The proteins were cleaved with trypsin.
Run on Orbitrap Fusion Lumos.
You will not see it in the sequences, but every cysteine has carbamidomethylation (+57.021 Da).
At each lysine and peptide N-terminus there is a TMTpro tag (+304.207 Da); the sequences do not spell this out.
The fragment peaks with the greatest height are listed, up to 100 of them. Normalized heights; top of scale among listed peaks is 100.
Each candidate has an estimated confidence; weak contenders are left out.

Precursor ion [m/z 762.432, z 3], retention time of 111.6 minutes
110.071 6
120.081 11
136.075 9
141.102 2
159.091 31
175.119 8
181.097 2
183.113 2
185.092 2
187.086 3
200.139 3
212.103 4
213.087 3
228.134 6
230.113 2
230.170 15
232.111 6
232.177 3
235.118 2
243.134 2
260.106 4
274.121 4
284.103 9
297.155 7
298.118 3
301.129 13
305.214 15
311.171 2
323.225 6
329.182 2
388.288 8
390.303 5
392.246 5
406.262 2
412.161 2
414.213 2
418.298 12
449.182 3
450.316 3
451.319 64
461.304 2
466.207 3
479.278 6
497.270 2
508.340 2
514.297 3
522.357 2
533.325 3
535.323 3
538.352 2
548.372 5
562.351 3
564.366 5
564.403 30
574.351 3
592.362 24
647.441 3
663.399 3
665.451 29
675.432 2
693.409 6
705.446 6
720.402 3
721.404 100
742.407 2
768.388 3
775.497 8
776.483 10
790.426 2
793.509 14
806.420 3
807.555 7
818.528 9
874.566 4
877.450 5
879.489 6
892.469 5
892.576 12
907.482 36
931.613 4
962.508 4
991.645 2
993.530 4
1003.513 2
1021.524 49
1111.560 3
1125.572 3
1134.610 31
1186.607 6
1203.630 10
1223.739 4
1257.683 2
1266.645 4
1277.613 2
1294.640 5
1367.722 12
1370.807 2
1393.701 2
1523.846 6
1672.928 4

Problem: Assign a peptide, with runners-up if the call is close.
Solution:
- SSLEWNLCVVQTLK: almost certain

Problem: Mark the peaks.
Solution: 159.091 Imm-W, 200.139 int(NL-CO), 212.103 int(QT-H2O), 228.134 int(NL), 230.113 int(QT), 232.111 int(CV-CO), 243.134 int(LE), 260.106 int(CV), 274.121 int(LC), 301.129 int(WN), 305.214 tag ion, 311.171 int(VQT-H2O), 329.182 int(VQT), 392.246 b_1, 414.213 int(WNL), 451.319 y_1, 479.278 b_2, 564.366 a_3, 564.403 y_2, 574.351 b_3-H2O, 592.362 b_3, 647.441 y_3-H2O, 665.451 y_3, 693.409 a_4, 721.404 b_4, 775.497 y_4-H2O, 776.483 y_4-NH3, 793.509 y_4, 874.566 y_5-H2O, 879.489 a_5, 892.576 y_5, 907.482 b_5, 991.645 y_6, 993.530 a_6, 1003.513 b_6-H2O, 1021.524 b_6, 1134.610 b_7, 1266.645 a_8, 1277.613 b_8-NH3, 1294.640 b_8, 1393.701 b_9

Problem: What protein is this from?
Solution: E3 SUMO-protein ligase RanBP2 (Ranbp2, Q9ERU9), residues 199 to 212.

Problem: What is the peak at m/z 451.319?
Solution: You are looking at y_1 at m/z 451.319, which corresponds to the last residue (K), charge 1+.

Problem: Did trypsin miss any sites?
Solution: Zero.

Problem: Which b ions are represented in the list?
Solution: b1, b2, b3, b4, b5, b6, b7, b8 and b9.